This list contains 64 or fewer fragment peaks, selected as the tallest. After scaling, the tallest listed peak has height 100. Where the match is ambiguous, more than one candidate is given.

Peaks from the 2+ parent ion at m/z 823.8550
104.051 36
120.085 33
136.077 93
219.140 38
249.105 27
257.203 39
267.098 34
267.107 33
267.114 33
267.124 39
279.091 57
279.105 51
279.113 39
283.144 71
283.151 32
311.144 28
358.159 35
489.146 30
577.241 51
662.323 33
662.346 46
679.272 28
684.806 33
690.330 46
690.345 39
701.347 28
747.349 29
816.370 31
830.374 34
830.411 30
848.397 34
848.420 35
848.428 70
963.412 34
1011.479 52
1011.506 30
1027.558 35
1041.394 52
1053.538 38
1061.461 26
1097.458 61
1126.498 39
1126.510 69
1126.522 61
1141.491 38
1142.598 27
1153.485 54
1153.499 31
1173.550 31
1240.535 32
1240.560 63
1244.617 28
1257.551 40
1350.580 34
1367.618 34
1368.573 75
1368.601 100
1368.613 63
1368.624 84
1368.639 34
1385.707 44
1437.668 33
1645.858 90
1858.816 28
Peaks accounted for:
- 279.105: y2
- 311.144: b2
- 577.241: b4
- 690.330: b5
- 747.349: b6
- 848.397: b7
- 1011.479: b8
- 1126.498: b9
- 1240.535: b10
- 1368.573: b11
- 684.806: b11++
- 830.374: b7-H2O
- 1350.580: b11-H2O
- 283.144: a2
- 104.051: M immonium
- 136.077: Y immonium
Best match: YFEHIGTYDNQME
Conf.: firm
PTMs: none
Formula: C73H99N17O25S
Calculated mass: 1645.6719 Da
Mass error: +14.3 ppm
Protein match: Polypeptide N-acetylgalactosaminyltransferase 6 (GALNT6, Q8NCL4)
Protein positions: 365-377
Neutral mass: 1645.695 Da
Residues whose order the peaks leave open: Y1-F2, E3-H4, M12-E13

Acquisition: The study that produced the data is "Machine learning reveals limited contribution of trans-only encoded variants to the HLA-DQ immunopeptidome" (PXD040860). Sample source (organism): Homo sapiens. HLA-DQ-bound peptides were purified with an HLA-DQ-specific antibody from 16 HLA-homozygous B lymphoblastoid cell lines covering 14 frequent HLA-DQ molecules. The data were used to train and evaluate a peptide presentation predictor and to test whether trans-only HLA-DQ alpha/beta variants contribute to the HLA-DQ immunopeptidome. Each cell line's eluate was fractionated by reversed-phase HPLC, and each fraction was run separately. Conditions of this sample: run type: fraction series; strain: IHW09063; material: HLA-homozygous B lymphoblastoid cells; medium: RPMI with 15% fetal bovine serum and sodium pyruvate; extract: HLA-DQ-bound peptides (SPVL3 antibody affinity eluate); fraction: RP-HPLC fraction 20. Protease: none. MS used: TripleTOF 5600.